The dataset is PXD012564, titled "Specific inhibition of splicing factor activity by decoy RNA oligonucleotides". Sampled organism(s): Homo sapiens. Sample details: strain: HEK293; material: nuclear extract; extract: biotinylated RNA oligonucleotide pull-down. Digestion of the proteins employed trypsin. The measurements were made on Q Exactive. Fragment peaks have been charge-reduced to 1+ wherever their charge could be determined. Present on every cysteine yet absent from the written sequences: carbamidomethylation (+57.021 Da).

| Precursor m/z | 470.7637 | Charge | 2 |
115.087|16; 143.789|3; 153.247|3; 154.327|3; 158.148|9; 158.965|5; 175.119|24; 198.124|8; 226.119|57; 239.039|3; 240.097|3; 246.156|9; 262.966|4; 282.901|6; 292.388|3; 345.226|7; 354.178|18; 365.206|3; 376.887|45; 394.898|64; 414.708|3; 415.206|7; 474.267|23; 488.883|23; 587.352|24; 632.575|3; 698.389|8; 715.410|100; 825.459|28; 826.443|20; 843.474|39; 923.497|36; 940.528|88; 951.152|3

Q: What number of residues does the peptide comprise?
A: The peptide has 8 residues.

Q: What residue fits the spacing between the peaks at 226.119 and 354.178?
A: For a gap of 128.059, the match is glutamine (Q), with residue mass 128.059.

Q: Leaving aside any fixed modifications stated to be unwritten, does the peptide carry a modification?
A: No.

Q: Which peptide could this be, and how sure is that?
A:
1) PQQIEVAR, probability 99%

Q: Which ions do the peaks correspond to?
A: 175.119 is y1, 198.124 is a2, 226.119 is b2, 246.156 is y2, 345.226 is y3, 354.178 is b3, 474.267 is y4, 587.352 is y5, 698.389 is y6-NH3, 715.410 is y6, 825.459 is y7-H2O, 826.443 is y7-NH3, 843.474 is y7, 940.528 is precursor

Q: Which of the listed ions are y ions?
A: y1, y2, y3, y4, y5, y6 and y7.

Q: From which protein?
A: Far upstream element-binding protein 3 (FUBP3, Q96I24), residues 411 to 418.